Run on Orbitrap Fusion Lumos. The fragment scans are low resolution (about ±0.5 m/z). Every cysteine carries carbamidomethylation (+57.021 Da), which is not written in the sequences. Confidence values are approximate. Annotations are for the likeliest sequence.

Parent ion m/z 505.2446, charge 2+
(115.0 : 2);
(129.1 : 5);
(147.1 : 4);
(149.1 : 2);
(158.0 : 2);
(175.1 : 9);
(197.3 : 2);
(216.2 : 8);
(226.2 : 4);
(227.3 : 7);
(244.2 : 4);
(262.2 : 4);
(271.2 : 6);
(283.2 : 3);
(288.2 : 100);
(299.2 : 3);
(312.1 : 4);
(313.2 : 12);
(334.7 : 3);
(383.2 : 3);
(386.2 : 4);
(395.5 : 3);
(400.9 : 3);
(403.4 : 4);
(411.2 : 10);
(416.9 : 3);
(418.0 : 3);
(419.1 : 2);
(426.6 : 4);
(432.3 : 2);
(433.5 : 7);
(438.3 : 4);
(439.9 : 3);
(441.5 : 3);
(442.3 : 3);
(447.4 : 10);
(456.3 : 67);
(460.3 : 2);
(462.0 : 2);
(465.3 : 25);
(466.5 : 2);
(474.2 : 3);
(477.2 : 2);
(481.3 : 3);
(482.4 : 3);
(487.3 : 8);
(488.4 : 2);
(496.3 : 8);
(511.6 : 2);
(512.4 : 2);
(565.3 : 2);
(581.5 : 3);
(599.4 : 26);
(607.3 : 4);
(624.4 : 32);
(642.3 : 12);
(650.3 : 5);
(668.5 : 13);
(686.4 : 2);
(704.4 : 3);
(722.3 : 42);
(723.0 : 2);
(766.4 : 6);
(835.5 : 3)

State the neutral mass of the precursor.
Subtract 1.00728 from the m/z and multiply the result by 2: 1008.475 Da.

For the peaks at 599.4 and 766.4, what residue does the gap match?
The gap is 167.0, which matches serine (S) with phosphorylation, residue mass 167.0.

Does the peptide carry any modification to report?
Yes, this peptide has phosphorylation on S3.

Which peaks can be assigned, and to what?
y1 at 175.1 | a2 at 216.2 | b2-H2O at 226.2 | b2 at 244.2 | y2-NH3 at 271.2 | y2 at 288.2 | b3-H3PO4 at 313.2 | a3 at 383.2 | y3-NH3 at 386.2 | b3 at 411.2 | prec-H3PO4(2+) at 456.3 | y5 at 599.4 | b5 at 607.3 | b6-H3PO4 at 624.4 | y6-H3PO4 at 668.5 | b6 at 722.3 | y6 at 766.4 | b7 at 835.5

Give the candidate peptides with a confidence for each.
1. SRS[Phospho]PVDLR (prob. 85%)
2. GGVVGNS[Phospho]ALR (prob. 10%)

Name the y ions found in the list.
y1, y2, y5 and y6.

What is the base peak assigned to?
That's y2 at m/z 288.2, in other words the last 2 residues (LR), charge 1+.